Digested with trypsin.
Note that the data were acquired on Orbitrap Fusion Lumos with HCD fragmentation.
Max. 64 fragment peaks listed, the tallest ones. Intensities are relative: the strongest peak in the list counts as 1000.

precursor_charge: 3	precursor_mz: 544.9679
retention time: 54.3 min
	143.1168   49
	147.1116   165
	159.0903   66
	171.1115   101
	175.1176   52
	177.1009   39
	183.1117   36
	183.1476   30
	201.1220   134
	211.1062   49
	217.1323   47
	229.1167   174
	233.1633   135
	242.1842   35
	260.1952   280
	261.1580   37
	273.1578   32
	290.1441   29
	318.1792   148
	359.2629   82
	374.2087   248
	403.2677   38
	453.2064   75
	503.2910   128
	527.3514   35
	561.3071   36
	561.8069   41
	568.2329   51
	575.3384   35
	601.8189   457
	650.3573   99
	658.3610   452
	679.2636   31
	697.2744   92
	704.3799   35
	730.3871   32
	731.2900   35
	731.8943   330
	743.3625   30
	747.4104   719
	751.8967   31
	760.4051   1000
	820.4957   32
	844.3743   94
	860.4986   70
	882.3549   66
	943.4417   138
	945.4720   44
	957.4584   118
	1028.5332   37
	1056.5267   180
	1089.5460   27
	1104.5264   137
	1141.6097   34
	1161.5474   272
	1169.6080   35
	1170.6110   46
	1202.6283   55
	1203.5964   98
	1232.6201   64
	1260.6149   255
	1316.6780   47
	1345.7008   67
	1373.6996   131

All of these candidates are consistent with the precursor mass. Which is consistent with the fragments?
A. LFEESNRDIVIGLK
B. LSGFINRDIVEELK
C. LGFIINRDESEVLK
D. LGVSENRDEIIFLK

The answer is C, LGFIINRDESEVLK. Count of matched b and y ions: 8 for A, 5 for B, 14 for C and 6 for D.

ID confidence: 0.99
Matched peaks:
143.1168: a(2)
147.1116: y(1)
171.1115: b(2)
201.1220: int EV-CO
211.1062: int EV-H2O
229.1167: int EV
233.1633: int FI-CO
242.1842: y(2)-H2O
260.1952: y(2)
261.1580: int FI
318.1792: b(3)
359.2629: y(3)
575.3384: y(5)
601.8189: y(10)²⁺
658.3610: y(11)²⁺
704.3799: y(6)
731.8943: y(12)²⁺
751.8967: y(13)-NH3²⁺
760.4051: y(13)²⁺
1089.5460: y(9)
1202.6283: y(10)
1345.7008: a(12)
1373.6996: b(12)